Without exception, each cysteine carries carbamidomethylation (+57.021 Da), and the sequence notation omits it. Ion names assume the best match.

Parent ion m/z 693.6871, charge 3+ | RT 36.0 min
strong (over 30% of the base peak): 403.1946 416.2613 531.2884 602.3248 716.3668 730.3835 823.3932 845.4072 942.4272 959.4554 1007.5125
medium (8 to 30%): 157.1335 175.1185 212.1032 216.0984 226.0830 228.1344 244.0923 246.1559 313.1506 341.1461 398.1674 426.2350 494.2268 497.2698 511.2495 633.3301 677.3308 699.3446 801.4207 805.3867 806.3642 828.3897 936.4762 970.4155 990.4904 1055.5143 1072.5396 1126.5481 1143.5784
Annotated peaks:
y1: 175.12
int(PN): 212.10
int(SQ): 216.10
int(NE-H2O): 226.08
int(IN): 228.13
int(NE): 244.09
y2: 246.16
int(PSQ): 313.15
int(PNE): 341.15
int(GPNE): 398.17
y4: 416.26
int(PSQL): 426.24
b5-NH3: 494.23
int(PSQLA): 497.27
b5: 511.25
y5: 531.29
y6: 602.32
b7-H2O: 677.33
y7-NH3: 699.34
y7: 716.37
b8-H2O: 805.39
b8-NH3: 806.36
b8: 823.39
y8-NH3: 828.39
y8: 845.41
b9: 936.48
y9-NH3: 942.43
y9: 959.46
b10-NH3: 990.49
b10: 1007.51
y10-NH3: 1055.51
y10: 1072.54
y11-NH3: 1126.55
y11: 1143.58
Best candidate: IGPNEPSQLAINENAN(deam)GLAR
Match confidence: confident, 99%
PTMs: deamidation on N16 | Molecular formula: C87H143N27O32 | Theoretical neutral mass: 2078.0392 Da | Share of listed intensity explained: 87% | Neutral mass: 2078.039 Da | Order not shown by the fragments: I1-E5, P6-Q8, G17-L18

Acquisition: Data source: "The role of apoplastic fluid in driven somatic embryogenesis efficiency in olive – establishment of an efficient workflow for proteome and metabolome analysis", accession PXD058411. Origin (species): Olea europaea subsp. europaea. Recorded for this sample: strain: cultivar Galega vulgar, embryogenic line; material: conditioned culture medium (secretome). The protease used was trypsin. The data come from Orbitrap Exploris 240.